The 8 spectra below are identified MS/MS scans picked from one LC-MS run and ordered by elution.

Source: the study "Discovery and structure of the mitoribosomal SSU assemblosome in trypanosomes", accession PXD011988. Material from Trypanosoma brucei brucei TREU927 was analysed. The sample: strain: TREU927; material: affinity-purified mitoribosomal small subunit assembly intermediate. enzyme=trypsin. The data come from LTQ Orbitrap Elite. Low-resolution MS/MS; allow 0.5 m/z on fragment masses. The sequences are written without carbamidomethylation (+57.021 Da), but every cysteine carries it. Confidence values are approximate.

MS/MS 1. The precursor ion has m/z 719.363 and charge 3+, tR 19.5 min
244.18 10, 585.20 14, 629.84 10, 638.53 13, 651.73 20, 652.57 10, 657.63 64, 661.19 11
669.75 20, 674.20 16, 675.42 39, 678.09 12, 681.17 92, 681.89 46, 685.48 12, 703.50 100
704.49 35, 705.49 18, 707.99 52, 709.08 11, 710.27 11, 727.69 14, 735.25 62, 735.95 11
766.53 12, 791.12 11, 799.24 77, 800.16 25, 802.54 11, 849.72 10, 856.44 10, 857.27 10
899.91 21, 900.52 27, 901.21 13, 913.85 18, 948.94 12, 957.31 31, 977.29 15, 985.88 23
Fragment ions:
m/z 703.50: y6
m/z 681.17: y19(3+)
m/z 799.24: y14(2+)
m/z 657.63: y18(3+)
m/z 735.25: y13(2+)
m/z 704.49: y6 isotope
m/z 957.31: y17(2+) or b18(2+)
m/z 985.88: y18(2+)
m/z 899.91: y16(2+)
m/z 913.85: b17(2+)
m/z 585.20: b11(2+)
m/z 727.69: b14(2+)
m/z 638.53: y17(3+) or b18(3+)
m/z 802.54: y7
m/z 849.72: b16(2+)
m/z 856.44: y15(2+) or y8-NH3
m/z 629.84: y11(2+)
m/z 244.18: y2 or b3
Proposed peptide: DAGNSDKPLRDNAVPFQSPK (high, 99%)
Theoretical neutral mass: 2155.0658 Da
Source protein: Mitochondrial RNA binding complex 1 subunit (Tb03.30P12.70, Q57ZF2)
Neutral mass: 2155.067 Da

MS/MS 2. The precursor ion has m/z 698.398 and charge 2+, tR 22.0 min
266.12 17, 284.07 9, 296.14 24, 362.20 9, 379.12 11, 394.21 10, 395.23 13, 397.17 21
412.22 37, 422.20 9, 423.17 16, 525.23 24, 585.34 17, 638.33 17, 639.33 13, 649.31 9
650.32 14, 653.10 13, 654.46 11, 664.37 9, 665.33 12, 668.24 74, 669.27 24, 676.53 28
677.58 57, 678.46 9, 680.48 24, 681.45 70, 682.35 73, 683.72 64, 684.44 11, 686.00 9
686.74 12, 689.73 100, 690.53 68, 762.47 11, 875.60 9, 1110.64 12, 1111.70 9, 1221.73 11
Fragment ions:
m/z 689.73: parent-H2O(2+)
m/z 423.17: b3
m/z 395.23: a3
m/z 1110.64: y9
m/z 1221.73: b10
m/z 762.47: b6
m/z 649.31: b5
m/z 875.60: b7
m/z 1111.70: y9 isotope
Proposed peptide: REHLLLLNTMR (fairly high, 90%)
Theoretical neutral mass: 1394.7816 Da
Source protein: Uncharacterized protein (Tb10.70.3940, Q38BP8)
Neutral mass: 1394.781 Da

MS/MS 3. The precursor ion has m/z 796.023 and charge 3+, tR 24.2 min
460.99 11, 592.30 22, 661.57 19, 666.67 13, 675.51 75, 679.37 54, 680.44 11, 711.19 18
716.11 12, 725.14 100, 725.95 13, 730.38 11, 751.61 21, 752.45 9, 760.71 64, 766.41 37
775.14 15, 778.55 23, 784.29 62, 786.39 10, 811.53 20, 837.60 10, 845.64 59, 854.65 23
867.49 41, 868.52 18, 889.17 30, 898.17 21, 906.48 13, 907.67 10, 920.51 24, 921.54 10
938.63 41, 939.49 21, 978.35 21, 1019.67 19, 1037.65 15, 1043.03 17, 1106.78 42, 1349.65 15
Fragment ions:
m/z 725.14: b14(2+)
m/z 675.51: b13(2+)
m/z 760.71: b15(2+)
m/z 845.64: b17-H2O(2+)
m/z 679.37: y5
m/z 1106.78: b21(2+) or b10
m/z 867.49: y7
m/z 938.63: y8
m/z 766.41: y6
m/z 889.17: b18-H2O(2+)
m/z 920.51: y8-H2O
m/z 854.65: b17(2+)
m/z 592.30: y4
m/z 751.61: b15-H2O(2+)
m/z 939.49: y8 isotope
m/z 898.17: b18(2+)
m/z 978.35: b19(2+)
m/z 1019.67: b9
m/z 868.52: y7 isotope
m/z 1037.65: y9
m/z 1349.65: b13
m/z 666.67: b13-H2O(2+)
m/z 906.48: b8
m/z 716.11: b14-H2O(2+)
m/z 680.44: y5 isotope
m/z 921.54: y8-H2O isotope
Proposed peptide: RYEGGEDVLSDGAVATSSCEQR (fairly high, 90%)
Theoretical neutral mass: 2385.0503 Da
Source protein: Uncharacterized protein (Tb05.1P6.750, Q57ZP8)
Neutral mass: 2385.047 Da

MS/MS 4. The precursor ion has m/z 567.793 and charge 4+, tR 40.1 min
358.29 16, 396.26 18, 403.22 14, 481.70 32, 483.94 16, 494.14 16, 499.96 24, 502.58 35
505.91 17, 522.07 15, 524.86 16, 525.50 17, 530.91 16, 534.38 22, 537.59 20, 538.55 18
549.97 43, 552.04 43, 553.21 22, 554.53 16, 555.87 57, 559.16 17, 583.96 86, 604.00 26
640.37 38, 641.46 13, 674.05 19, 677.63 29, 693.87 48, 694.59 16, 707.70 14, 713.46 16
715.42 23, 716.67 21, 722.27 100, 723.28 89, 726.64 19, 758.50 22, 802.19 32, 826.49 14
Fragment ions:
m/z 722.27: y12(2+)
m/z 583.96: y10(2+)
m/z 552.04: b10(2+)
m/z 640.37: y11(2+)
m/z 502.58: y4
m/z 481.70: y12(3+)
m/z 826.49: b8
Proposed peptide: VHGTNFGIYLINQGDHEVVR (fairly high, 90%)
Theoretical neutral mass: 2267.1447 Da
Source protein: RNA-editing ligase 1, mitochondrial (REL1, P86927)
Neutral mass: 2267.143 Da

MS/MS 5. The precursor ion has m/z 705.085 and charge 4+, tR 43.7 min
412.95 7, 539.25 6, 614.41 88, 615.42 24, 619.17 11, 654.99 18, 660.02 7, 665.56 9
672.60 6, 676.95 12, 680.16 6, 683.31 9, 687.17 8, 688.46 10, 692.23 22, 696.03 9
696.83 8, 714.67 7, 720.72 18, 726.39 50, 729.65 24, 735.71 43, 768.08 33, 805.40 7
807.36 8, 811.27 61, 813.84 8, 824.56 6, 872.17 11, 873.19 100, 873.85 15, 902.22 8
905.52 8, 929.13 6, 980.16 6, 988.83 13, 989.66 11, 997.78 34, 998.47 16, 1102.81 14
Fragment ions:
m/z 873.19: y22(3+)
m/z 614.41: y6
m/z 735.71: b18(3+)
m/z 997.78: b16(2+)
m/z 768.08: y20(3+) or b19(3+)
m/z 615.42: y6 isotope
m/z 729.65: y19(3+) or b18-H2O(3+)
m/z 1102.81: b18(2+)
m/z 665.56: b16(3+)
m/z 412.95: y8(2+)
m/z 929.13: b15(2+)
m/z 824.56: y8
Proposed peptide: NSWEDFTGRKEFDEDHPLPVVGSR (fairly high, 90%)
Theoretical neutral mass: 2816.3154 Da
Source protein: Large ribosomal subunit protein uL15/eL18 domain-containing protein (Tb05.6E7.1030, Q57U68)
Neutral mass: 2816.311 Da

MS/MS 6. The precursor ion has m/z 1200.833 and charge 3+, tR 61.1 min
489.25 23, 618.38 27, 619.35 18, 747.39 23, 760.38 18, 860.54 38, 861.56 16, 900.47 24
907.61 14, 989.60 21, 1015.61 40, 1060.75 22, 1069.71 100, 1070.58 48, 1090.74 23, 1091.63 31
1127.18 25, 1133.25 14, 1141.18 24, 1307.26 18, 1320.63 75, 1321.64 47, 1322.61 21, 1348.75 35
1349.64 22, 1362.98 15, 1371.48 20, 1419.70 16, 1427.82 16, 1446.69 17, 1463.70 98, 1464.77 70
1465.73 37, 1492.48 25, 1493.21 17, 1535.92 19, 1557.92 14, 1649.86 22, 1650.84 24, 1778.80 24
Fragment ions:
m/z 1069.71: y17(2+)
m/z 1463.70: b12
m/z 1320.63: y10
m/z 1464.77: b12 isotope
m/z 1321.64: y10 isotope
m/z 1015.61: b8
m/z 860.54: y6
m/z 1348.75: b11
m/z 1091.63: b18(2+)
m/z 618.38: y4
m/z 1127.18: y18(2+)
m/z 1492.48: b25(2+)
m/z 900.47: b7
m/z 1778.80: y14
m/z 1141.18: b19(2+)
m/z 747.39: y5
m/z 1090.74: y8
m/z 489.25: y3
m/z 1649.86: y13 or b27(2+)
m/z 1060.75: y17-H2O(2+)
m/z 1349.64: b11 isotope
m/z 989.60: y7
m/z 1371.48: b23(2+)
m/z 1446.69: b12-NH3
m/z 1419.70: y11
m/z 1427.82: b24(2+)
m/z 861.56: y6 isotope
Proposed peptide: RQQMQVEDGEFDPMMEDDVDDTELEEWQR (high, 99%)
Theoretical neutral mass: 3599.4763 Da
Source protein: Uncharacterized protein (Tb07.13M20.300, Q57YB5)
Neutral mass: 3599.477 Da

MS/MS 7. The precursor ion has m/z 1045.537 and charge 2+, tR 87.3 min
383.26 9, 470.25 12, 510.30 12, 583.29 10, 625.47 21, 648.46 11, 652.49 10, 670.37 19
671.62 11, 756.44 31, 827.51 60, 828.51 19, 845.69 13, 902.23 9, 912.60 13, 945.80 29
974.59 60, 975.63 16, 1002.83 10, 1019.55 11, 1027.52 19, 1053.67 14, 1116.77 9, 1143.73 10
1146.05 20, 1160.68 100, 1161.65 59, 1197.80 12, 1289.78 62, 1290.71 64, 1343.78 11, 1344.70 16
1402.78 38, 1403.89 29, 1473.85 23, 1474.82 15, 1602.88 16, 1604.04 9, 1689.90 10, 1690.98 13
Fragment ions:
m/z 1160.68: y9
m/z 1289.78: y10
m/z 827.51: y7
m/z 974.59: y8
m/z 1161.65: y9 isotope
m/z 1402.78: y11
m/z 756.44: y6
m/z 1403.89: y11 isotope
m/z 945.80: y16(2+)
m/z 1473.85: y12
m/z 625.47: y5
m/z 828.51: y7 isotope
m/z 670.37: b7-H2O
m/z 975.63: y8 isotope
m/z 1602.88: y13
m/z 1474.82: y12 isotope
m/z 845.69: y14(2+)
m/z 912.60: b9-H2O
m/z 510.30: y4
m/z 470.25: b5-H2O
m/z 1689.90: y14
m/z 1143.73: y9-NH3
m/z 1604.04: y13 isotope
m/z 902.23: y15(2+)
m/z 1116.77: b10
m/z 383.26: b4-H2O
Proposed peptide: SLSLSEALEWFAMDHLLK (high, 99%)
Theoretical neutral mass: 2089.0554 Da
Source protein: RNA editing 3' exouridylylase MP99 (Tb10.70.3850, Q38BP2)
Neutral mass: 2089.059 Da

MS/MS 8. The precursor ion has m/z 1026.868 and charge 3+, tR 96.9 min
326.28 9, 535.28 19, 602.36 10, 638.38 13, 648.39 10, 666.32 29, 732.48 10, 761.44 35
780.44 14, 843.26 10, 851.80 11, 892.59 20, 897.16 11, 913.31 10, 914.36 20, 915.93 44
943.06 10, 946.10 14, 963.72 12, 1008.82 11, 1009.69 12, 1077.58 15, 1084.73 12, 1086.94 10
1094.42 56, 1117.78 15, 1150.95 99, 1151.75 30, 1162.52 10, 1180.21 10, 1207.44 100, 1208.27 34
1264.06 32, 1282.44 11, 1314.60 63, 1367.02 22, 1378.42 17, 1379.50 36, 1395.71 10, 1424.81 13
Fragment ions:
m/z 1207.44: y21(2+)
m/z 1150.95: y20(2+)
m/z 1314.60: y23(2+)
m/z 1094.42: y19(2+)
m/z 915.93: y16(2+)
m/z 761.44: b6-H2O or y20-H2O(3+)
m/z 1264.06: y22(2+)
m/z 666.32: b5
m/z 892.59: b7
m/z 535.28: b4-H2O
m/z 1378.42: y24(2+)
m/z 638.38: a5
m/z 897.16: b15-H2O(2+)
m/z 648.39: b5-H2O or y17(3+)
Proposed peptide: YCQTLIIDEISMMDPLLLDKLDVIAR (fairly high, 90%)
Theoretical neutral mass: 3077.5851 Da
Source protein: ATP-dependent DNA helicase PIF5 (PIF5, Q580X6)
Neutral mass: 3077.582 Da